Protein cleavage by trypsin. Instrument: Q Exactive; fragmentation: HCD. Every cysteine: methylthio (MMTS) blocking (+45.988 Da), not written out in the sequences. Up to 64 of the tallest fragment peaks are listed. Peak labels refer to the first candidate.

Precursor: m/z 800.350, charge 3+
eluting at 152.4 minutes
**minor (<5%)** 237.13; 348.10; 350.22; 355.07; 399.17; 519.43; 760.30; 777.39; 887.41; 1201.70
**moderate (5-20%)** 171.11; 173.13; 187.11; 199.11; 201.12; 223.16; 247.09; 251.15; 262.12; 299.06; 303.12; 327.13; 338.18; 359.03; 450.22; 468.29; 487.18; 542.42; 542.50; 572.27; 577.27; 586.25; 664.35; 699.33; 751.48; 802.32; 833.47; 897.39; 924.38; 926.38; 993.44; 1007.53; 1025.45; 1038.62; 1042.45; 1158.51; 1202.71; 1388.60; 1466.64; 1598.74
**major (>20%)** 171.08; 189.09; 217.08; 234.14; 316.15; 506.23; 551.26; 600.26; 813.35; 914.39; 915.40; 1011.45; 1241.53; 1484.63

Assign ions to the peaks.
* 171.11 = int PT-CO
* 173.13 = int TV-CO
* 189.09 = a2
* 199.11 = int PT
* 201.12 = int TV
* 217.08 = b2
* 223.16 = int HL-CO
* 234.14 = y2
* 237.13 = int VH
* 251.15 = int HL
* 316.15 = b3
* 327.13 = int PND
* 338.18 = int TVH
* 348.10 = int PTC
* 350.22 = int VHL
* 450.22 = y4
* 487.18 = int CTVH
* 506.23 = y9++
* 551.26 = y5
* 664.35 = y6
* 802.32 = b7
* 813.35 = y7
* 887.41 = a8
* 897.39 = b8-H2O
* 914.39 = y8
* 915.40 = b8
* 993.44 = y9-H2O
* 1011.45 = y9
* 1042.45 = y18++
* 1158.51 = y10
* 1241.53 = b11
* 1388.60 = b12
* 1466.64 = y13-H2O
* 1484.63 = y13

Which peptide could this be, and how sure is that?
TDVCTVHLPNDFPTCLTSESK
Est. probability: 99%
Next best: none in contention

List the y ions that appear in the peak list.
y2, y4, y5, y6, y7, y8, y9, y10, y13 and y18.

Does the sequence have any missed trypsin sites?
Missed sites: 0.

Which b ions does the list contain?
b2, b3, b7, b8, b11 and b12.

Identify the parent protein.
Protein SCAF11 (SCAF11, Q99590), residues 539 to 559.